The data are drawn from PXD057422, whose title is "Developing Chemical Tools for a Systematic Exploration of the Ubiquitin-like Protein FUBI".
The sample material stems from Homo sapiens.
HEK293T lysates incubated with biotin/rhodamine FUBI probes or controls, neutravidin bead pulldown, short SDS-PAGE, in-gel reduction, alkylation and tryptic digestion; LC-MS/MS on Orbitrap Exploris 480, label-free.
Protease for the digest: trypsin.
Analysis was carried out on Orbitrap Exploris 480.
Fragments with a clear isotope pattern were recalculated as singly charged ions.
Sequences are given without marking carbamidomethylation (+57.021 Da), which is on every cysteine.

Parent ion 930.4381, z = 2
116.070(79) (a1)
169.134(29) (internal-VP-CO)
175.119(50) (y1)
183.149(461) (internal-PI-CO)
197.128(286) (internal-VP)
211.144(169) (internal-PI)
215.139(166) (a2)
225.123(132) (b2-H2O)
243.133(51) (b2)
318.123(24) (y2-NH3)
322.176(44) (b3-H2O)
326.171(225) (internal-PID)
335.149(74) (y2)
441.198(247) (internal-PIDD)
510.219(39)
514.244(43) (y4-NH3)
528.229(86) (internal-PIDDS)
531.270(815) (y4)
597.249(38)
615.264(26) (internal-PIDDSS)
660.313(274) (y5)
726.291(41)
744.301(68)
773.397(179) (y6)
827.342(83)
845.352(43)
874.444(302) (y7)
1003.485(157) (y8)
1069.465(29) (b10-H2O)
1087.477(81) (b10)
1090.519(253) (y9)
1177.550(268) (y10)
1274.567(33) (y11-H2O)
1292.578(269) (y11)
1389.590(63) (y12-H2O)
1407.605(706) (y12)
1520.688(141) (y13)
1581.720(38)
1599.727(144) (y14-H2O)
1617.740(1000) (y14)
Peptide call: (ac)-TVPIDDSSETLEPVCR
Estimated probability: 75%
Other candidates: other, probability 25%
Precursor neutral mass: 1858.862 Da